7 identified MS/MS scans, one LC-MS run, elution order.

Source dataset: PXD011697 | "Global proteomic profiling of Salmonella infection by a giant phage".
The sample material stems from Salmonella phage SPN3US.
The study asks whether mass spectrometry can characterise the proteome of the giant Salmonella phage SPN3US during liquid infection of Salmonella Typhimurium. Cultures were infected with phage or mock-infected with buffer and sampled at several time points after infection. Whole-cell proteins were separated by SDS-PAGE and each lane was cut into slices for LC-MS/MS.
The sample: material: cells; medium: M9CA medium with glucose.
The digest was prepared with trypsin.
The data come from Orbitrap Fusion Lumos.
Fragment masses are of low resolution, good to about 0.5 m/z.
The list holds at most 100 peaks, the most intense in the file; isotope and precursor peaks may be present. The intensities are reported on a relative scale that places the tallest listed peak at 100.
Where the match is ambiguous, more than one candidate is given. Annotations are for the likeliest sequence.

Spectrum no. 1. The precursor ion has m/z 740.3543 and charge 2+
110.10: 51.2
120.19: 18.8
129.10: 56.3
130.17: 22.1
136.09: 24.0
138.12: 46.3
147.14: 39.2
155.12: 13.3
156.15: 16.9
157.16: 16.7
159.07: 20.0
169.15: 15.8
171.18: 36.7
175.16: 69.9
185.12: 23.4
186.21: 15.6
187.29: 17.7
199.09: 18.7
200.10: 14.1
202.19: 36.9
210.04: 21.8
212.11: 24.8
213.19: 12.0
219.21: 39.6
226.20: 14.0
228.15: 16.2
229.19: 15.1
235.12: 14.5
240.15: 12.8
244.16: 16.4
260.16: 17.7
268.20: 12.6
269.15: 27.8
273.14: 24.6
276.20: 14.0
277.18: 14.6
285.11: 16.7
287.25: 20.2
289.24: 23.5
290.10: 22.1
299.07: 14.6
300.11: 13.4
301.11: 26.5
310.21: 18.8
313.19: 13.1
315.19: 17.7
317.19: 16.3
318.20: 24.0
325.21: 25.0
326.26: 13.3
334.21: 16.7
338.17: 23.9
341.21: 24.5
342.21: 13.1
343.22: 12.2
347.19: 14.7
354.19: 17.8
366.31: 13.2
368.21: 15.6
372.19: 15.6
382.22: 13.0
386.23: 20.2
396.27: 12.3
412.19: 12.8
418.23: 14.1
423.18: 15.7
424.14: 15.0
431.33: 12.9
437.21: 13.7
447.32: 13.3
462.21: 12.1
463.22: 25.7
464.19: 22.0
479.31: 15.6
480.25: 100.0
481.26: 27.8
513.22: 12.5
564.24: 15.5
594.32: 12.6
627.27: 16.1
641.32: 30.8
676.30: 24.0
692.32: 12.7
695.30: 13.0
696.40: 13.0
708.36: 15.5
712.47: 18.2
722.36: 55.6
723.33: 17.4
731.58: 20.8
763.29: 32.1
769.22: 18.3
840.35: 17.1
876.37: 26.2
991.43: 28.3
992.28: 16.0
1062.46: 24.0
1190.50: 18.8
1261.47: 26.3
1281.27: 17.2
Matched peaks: y1 +R at 175.16; y5 at 564.24; y6 +Q at 692.32; y7 +A at 763.29; y7 2+ at 382.22; y8 +I at 876.37; y9 +D at 991.43; y10 +A at 1062.46; y12 +GA at 1190.50; y13 +A at 1261.47; b2 +AM(+15.99) at 219.21; b4 +AG at 347.19; b5 +A at 418.23; y2-H2O at 228.15; y3-H2O at 285.11; precursor-H2O 2+ at 731.58; F immonium at 120.19; y9 M+1 at 992.28
Best match: AM(+15.99)AGAADIAQFNGAR (90%)
Mods: oxidation on M2
Residues the ladder does not order: A1-M2, F11-A14

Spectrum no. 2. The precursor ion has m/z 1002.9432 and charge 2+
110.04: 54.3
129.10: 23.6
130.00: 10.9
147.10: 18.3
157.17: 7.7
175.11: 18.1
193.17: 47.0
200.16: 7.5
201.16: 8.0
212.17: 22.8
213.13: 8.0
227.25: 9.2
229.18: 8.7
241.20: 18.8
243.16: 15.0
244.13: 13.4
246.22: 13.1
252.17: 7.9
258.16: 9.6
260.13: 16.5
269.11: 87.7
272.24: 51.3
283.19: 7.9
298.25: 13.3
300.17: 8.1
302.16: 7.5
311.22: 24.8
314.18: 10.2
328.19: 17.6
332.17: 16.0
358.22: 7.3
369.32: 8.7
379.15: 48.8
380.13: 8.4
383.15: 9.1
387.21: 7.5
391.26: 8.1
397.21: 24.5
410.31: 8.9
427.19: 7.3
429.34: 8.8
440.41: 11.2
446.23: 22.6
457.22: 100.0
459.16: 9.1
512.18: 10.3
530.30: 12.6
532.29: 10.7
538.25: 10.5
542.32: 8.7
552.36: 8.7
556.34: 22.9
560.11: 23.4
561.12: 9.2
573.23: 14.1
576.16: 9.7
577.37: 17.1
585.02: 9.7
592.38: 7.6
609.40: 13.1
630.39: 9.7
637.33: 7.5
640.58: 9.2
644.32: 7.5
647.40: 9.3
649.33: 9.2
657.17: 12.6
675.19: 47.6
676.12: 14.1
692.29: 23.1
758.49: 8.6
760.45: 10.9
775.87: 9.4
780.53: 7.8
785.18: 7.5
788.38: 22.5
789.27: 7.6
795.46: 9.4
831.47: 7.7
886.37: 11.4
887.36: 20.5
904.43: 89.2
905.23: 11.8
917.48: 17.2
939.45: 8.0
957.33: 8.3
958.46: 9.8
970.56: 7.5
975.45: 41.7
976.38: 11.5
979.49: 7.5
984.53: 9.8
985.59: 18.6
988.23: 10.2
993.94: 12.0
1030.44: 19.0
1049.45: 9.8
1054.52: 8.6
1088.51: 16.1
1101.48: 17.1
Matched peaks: y1 +K at 147.10; y3 +GQ at 332.17; y4 +N at 446.23; y5 +M at 577.37; y6 +D at 692.29; y8 +PD at 904.43; y9 +A at 975.45; y10 +L at 1088.51; y11 2+ +E at 609.40; b2 +HM at 269.11; b3 +Q at 397.21; b5 +YD at 675.19; b6 +I at 788.38; b7 +E at 917.48; b8 +L at 1030.44; b9 +A at 1101.48; y1-H2O at 129.10; y2-NH3 at 258.16; y3-H2O at 314.18; y8-H2O at 886.37; y8-NH3 at 887.36; b2-NH3 at 252.17; b3-H2O at 379.15; a2 at 241.20; a4 at 532.29; precursor-H2O 2+ at 993.94; b5 M+1 at 676.12; y8 M+1 at 905.23; y9 M+1 at 976.38
Best match: HMQYDIELAPDDMNGQK (99%)
Mods: none
Protein match: Putative virion structural protein 8 (SPN3US_0081, G5DEH4)
Protein's organism: Salmonella phage
Residues the ladder does not order: H1-M2, Y4-D5, P10-D11, G15-Q16

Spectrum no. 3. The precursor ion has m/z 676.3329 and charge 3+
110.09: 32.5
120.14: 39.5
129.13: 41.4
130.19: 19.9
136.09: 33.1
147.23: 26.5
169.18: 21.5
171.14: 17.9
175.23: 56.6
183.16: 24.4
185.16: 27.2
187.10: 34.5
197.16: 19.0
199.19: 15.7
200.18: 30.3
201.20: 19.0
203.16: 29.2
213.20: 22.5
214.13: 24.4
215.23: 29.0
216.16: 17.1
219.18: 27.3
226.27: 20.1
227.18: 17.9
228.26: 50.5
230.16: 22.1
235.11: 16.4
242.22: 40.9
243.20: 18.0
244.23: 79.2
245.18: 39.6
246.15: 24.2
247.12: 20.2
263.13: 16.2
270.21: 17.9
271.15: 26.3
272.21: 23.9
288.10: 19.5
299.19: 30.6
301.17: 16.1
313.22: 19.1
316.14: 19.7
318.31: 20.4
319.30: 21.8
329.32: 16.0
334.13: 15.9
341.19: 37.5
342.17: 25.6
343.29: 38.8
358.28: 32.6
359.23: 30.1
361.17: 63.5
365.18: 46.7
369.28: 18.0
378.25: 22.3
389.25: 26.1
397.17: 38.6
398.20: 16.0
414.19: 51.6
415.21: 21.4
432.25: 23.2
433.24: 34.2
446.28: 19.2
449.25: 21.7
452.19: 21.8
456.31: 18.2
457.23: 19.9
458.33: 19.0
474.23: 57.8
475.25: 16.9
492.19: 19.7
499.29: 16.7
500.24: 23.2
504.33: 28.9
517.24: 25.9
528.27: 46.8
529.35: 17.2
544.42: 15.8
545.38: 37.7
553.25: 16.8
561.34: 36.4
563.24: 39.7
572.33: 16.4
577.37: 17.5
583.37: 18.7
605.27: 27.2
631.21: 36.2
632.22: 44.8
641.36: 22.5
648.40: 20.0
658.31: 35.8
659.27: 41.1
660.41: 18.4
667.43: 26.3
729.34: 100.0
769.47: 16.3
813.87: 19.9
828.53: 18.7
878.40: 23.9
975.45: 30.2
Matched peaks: y1 +R at 175.23; y3 +VD at 389.25; y4 +D at 504.33; y5 +G at 561.34; y6 +A at 632.22; y7 +P at 729.34; y8 +V at 828.53; y11 2+ +TDV at 572.33; y16 2+ at 813.87; b2 +GE at 187.10; b3 +T at 288.10; H immonium at 110.09; F immonium at 120.14
Best match: GETLAFAGHTDVVPAGDVDR (99%)
Mods: none
Residues the ladder does not order: G1-E2, A5-H9, T10-V12, V18-D19

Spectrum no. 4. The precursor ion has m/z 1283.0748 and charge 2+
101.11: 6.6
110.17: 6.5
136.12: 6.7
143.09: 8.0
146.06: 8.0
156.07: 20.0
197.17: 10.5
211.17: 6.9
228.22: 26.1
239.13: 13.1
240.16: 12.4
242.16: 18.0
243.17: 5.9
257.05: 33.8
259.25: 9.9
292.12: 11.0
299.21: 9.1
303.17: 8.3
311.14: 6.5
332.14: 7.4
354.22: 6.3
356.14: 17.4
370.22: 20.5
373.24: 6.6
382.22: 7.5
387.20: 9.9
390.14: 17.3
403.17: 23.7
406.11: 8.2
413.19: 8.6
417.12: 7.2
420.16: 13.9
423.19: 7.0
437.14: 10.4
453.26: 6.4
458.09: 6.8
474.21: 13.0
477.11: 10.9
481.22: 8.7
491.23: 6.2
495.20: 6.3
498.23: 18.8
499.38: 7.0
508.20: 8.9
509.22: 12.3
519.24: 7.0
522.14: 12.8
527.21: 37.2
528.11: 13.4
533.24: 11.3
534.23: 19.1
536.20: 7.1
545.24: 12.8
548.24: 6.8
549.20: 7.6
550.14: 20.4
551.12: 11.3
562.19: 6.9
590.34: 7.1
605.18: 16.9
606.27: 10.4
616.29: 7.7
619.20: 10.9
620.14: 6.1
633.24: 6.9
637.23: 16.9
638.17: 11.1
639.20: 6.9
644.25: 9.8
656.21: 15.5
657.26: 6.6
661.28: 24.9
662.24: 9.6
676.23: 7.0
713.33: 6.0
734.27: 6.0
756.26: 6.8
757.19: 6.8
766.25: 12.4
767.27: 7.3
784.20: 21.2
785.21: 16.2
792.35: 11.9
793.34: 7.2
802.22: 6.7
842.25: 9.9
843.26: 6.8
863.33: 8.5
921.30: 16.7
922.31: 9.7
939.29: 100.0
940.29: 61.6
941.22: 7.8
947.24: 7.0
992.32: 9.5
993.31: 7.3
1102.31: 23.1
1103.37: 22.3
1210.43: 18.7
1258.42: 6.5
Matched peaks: y1 +H at 156.07; y2 +F at 303.17; y3 +S at 390.14; y4 +H at 527.21; y5 +E at 656.21; y7 +GE at 842.25; y8 +P at 939.29; y9 +Y at 1102.31; y11 +GV at 1258.42; b2 +AA at 143.09; b3 +V at 242.16; b4 +Q at 370.22; b5 +Q at 498.23; b6 +Y at 661.28; b7 +M at 792.35; b8 +A at 863.33; b9 +E at 992.32; y4-H2O at 509.22; b5-NH3 at 481.22; b6-NH3 at 644.25; a6 at 633.24; H immonium at 110.17; Y immonium at 136.12; b5 M+1 at 499.38; y4 M+1 at 528.11; y5 M+1 at 657.26; b6 M+1 at 662.24; b7 M+1 at 793.34; y7 M+1 at 843.26; y8 M+1 at 940.29; b9 M+1 at 993.31
Best match: AAVQQYMAEVESGVYPGEEHSFH (99%)
Mods: none
Residues the ladder does not order: V10-S12, G13-V14, G17-E18

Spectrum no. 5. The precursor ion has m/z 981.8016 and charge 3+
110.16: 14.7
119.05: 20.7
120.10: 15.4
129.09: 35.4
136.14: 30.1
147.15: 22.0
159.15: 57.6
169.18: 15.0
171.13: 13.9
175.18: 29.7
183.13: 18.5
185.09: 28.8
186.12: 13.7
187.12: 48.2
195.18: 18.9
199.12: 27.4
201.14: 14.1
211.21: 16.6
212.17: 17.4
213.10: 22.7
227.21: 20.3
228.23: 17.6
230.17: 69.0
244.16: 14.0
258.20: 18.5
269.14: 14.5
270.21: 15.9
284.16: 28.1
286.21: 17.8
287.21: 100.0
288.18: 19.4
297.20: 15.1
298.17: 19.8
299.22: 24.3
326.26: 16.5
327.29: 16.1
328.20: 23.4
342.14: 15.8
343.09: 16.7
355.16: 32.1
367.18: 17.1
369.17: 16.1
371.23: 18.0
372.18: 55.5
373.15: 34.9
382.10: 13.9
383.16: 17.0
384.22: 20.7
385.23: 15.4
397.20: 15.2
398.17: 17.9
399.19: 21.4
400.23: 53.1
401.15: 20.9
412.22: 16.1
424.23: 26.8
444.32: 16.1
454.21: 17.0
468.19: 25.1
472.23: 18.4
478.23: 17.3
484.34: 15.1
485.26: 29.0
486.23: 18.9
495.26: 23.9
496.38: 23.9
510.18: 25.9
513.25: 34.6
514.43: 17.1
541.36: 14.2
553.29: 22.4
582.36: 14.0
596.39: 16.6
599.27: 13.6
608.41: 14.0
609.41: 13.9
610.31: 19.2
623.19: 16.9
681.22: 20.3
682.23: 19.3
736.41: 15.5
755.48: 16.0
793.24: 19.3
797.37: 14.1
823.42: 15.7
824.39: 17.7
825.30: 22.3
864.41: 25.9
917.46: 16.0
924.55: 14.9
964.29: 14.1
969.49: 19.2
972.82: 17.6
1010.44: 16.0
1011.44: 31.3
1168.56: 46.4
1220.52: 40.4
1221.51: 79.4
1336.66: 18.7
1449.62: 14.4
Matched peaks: y1 +R at 175.18; y3 2+ +YD at 227.21; y4 +G at 510.18; y6 +LI at 736.41; y7 +S at 823.42; y7 2+ at 412.22; y8 +T at 924.55; y10 +PF at 1168.56; b2 +SV at 187.12; b3 +A at 258.20; b5 +DV at 472.23; b18 2+ at 1010.44; b4-H2O at 355.16; b5-H2O at 454.21; a2 at 159.15; a3 at 230.17; y5 or y16 3+ at 623.19; H immonium at 110.16; F immonium at 120.10; Y immonium at 136.14
Best match: SVADVLPHEEHYAPDDPFTSLIGYDR (99%)
Mods: none
Residues the ladder does not order: S1-V2, D4-V5, L6-D16, P17-F18, Y24-D25

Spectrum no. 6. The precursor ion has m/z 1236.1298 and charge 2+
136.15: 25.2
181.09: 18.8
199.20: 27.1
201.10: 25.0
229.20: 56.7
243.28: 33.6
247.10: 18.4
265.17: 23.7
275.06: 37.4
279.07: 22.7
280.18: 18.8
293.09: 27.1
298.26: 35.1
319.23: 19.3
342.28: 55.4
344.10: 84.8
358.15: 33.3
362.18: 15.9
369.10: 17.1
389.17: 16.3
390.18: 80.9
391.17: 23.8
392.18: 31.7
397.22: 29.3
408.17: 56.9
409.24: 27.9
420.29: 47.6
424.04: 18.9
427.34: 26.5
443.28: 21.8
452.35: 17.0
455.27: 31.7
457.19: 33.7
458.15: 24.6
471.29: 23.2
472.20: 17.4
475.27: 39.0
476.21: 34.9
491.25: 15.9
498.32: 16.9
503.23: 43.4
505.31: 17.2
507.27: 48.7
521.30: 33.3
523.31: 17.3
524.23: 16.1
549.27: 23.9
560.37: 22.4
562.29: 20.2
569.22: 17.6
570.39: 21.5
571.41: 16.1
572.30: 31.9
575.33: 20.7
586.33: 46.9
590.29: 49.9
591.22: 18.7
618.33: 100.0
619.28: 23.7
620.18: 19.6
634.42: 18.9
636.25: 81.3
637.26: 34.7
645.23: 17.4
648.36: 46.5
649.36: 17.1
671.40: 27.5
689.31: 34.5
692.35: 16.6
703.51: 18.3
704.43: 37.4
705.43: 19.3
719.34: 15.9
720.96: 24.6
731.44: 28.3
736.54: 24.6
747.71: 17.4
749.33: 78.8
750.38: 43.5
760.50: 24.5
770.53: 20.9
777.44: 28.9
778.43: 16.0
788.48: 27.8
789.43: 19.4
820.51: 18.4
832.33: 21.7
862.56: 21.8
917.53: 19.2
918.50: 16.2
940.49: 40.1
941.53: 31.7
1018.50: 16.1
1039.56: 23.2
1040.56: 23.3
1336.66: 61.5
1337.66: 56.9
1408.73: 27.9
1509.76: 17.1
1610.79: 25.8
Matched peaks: y3 +TAK at 319.23; y4 +T at 420.29; y5 +E at 549.27; y6 +V at 648.36; y7 +E at 777.44; y8 +Y at 940.49; y9 +V at 1039.56; y12 +PTV at 1336.66; y13 2+ +A at 704.43; b2 +EY at 293.09; b3 +D at 408.17; b4 +L at 521.30; b5 +D at 636.25; b6 +L at 749.33; y2-NH3 at 201.10; b2-H2O at 275.06; b3-H2O at 390.18; b4-H2O at 503.23; b5-H2O at 618.33; a2 at 265.17; Y immonium at 136.15; b3-H2O M+1 at 391.17; b5-H2O M+1 at 619.28; b5 M+1 at 637.26; y6 M+1 at 649.36; b6 M+1 at 750.38; y7 M+1 at 778.43; y12 M+1 at 1337.66
Best match: EYDLDLITTAPTVVYEVETTAK (99%)
Mods: none
Residues the ladder does not order: E1-Y2, I7-T9, P11-V13, T20-K22

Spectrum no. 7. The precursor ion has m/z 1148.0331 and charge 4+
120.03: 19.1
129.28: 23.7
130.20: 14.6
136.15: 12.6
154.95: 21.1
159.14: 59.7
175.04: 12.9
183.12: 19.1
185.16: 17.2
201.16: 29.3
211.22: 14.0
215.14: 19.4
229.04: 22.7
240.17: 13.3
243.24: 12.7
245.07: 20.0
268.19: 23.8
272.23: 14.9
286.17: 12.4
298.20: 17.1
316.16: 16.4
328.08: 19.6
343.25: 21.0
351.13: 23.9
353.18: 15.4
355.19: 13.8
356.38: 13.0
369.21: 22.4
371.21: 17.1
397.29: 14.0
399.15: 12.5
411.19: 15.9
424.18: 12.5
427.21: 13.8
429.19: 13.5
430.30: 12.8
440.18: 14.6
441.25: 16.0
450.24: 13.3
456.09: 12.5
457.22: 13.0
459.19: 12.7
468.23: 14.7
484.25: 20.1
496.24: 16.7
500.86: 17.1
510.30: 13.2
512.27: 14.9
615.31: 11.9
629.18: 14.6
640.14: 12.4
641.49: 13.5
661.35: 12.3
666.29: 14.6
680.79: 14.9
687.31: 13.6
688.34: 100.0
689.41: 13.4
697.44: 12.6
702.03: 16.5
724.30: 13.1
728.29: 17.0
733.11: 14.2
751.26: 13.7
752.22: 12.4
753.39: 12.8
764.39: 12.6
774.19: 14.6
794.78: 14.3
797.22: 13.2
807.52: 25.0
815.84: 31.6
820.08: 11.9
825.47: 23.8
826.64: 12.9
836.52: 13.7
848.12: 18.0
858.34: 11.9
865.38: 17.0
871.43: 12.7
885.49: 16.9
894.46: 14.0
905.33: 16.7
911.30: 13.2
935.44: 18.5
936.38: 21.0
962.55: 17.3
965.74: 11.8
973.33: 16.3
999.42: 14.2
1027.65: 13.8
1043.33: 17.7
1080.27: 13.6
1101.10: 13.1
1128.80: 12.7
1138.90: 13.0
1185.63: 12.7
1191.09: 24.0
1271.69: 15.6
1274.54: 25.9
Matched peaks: y1 +R at 175.04; y2 +P at 272.23; y3 +A at 343.25; y6 +PFT at 688.34; y7 +H at 825.47; y8 +H at 962.55; y20 2+ at 1101.10; y22 3+ +PM(+15.99) at 815.84; b2 +DL at 229.04; b3 +S at 316.16; b4 +L at 429.19; b11 at 1274.54; b15 2+ at 885.49; y4-NH3 at 427.21; b4-H2O at 411.19; b5-H2O at 512.27; b9-H2O or b17 2+ at 999.42; F immonium at 120.03; W immonium at 159.14; y6 M+1 at 689.41; y7 M+1 at 826.64
Best match: DLSLTDEDKWAPLWVIDFPM(+15.99)FEDDGEGGLTAM(+15.99)HHPFTAPR (99%)
Mods: oxidation on M20 and oxidation on M32
Residues the ladder does not order: D1-L2, T5-A11, P12-V15, I16-F18, P19-M20, F21-M32, P35-T37